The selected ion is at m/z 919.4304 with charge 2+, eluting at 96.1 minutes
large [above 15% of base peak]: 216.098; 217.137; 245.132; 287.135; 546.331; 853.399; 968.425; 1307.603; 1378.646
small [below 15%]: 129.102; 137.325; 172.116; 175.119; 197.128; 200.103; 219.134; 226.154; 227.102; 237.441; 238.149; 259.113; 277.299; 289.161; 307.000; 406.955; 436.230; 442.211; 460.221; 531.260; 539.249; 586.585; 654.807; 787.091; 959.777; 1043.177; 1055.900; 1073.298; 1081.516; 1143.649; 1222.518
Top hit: MISQAPELDTAMNFNR (99%)
Modifications: none; Chemical formula: C77H124N22O26S2; Theoretical neutral mass: 1836.8499 Da; Precursor error: -2.0 ppm; Taxon: Dicentrarchus labrax; Precursor neutral mass: 1836.846 Da
Annotation: 175.119: y1 | 289.161: y2 | 436.230: y3 | 853.399: y7 | 968.425: y8 | 1081.516: y9 | 1307.603: y11 | 1378.646: y12 | 245.132: b2 | 460.221: b4 | 531.260: b5 | 442.211: b4-H2O | 217.137: a2 | 200.103: internal QA | 216.098: internal SQ | 227.102: internal PE | 287.135: internal SQA

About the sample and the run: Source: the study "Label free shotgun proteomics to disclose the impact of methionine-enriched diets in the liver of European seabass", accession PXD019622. Source organism: Dicentrarchus labrax. Experimental condition: material: liver; time: 85 days of feeding. The proteins were cleaved with trypsin. For these measurements the instrument was Q Exactive.